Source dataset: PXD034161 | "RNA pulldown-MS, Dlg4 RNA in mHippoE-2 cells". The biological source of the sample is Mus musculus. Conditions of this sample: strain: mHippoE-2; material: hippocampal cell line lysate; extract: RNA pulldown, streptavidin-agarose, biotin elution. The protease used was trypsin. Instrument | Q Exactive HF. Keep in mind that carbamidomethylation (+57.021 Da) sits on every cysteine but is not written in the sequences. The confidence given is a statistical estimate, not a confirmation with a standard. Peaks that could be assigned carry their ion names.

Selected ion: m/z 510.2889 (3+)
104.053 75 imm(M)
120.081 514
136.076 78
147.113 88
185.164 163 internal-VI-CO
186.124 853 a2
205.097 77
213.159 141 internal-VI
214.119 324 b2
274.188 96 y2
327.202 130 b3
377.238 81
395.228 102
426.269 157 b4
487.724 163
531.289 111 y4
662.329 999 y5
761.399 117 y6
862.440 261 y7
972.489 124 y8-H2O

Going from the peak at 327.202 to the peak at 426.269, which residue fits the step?
Here the gap is 99.067, a match for valine (V) with its residue mass of 99.068.

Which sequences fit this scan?
NVIVLQTVMQEVR (prob. 0.99)

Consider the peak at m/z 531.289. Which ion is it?
mz=531.289; ion=y4; description=the last 4 residues (QEVR), charge 1+

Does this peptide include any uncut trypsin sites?
No.